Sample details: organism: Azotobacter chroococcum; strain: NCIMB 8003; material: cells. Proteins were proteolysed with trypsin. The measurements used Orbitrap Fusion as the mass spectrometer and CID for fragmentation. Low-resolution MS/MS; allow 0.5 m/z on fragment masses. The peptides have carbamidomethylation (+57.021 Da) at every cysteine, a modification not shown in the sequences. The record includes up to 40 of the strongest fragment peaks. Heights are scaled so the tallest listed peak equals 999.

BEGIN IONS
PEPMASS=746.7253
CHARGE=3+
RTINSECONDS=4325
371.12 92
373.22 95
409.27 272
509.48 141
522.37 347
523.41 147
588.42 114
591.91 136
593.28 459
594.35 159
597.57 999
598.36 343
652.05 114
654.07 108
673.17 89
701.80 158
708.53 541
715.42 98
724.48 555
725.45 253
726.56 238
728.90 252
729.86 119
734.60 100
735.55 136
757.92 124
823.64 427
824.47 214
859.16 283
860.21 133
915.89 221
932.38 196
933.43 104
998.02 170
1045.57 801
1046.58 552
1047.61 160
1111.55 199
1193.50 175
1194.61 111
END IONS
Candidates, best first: {"FGGVAHSLYIPSDAVMAIYAR": "fairly high"}
PTMs: none; Error: +10.6 ppm; Matched intensity: 70%; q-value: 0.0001; Neutral mass: 2237.154 Da
Assigned peaks: 409.27 is y3; 522.37 is y4; 588.42 is y11-H2O^2+; 593.28 is y5; 594.35 is y5 isotope; 597.57 is y11^2+; 654.07 is y12^2+; 708.53 is b14^2+; 724.48 is y6; 725.45 is y6 isotope; 735.55 is y13^2+; 757.92 is b15^2+; 823.64 is b16^2+ or y7; 859.16 is b17^2+; 915.89 is b18^2+; 932.38 is b9; 933.43 is b9 isotope; 1045.57 is b10; 1046.58 is b10 isotope; 1193.50 is y11; 1194.61 is y11 isotope